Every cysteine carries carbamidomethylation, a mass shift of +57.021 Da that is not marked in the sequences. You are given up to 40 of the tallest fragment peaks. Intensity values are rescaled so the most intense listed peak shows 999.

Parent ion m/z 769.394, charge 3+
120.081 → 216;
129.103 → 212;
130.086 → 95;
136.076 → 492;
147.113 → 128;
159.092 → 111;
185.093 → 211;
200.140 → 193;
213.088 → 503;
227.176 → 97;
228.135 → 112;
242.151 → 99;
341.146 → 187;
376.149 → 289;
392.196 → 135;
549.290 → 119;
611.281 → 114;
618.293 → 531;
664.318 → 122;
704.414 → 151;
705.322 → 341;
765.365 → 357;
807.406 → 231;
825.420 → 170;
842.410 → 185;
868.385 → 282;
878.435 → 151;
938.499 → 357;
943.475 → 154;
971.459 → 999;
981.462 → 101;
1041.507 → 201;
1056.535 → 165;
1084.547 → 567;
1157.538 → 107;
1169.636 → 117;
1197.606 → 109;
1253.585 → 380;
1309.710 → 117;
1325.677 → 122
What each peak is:
* 147.11 = y1
* 392.20 = y3
* 618.29 = y5
* 705.32 = y6
* 868.39 = y7
* 981.46 = y8
* 842.41 = b6
* 971.46 = b7
* 1084.55 = b8
* 1197.61 = b9
* 1325.68 = b10
* 129.10 = y1-18
* 130.09 = y1-17
* 1169.64 = a9
* 185.09 = internal-SP
* 227.18 = internal-II
* 242.15 = internal-IQ
* 341.15 = internal-PEN
* 136.08 = imm(Y)
* 159.09 = imm(W)
Match: LRQEWEEIIQLYSPENMK, 99%
PTMs: none
Elemental formula: C103H160N26O32S
Bond coverage: 10 of 17
Precursor neutral mass: 2305.160 Da
Order taken from the database: L1-E6, P14-E15, N16-M17
Probable co-eluting peptide: KFGYDLTLIPDYLTDEATTK (3+, m/z 768.73): y5 549.29, b5 611.28, y6 664.32, y7 765.37, b8 938.50, y9 1041.51, y11 1253.59

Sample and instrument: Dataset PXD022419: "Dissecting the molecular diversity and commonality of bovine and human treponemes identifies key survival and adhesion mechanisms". Enzyme: trypsin. Instrument = Q Exactive.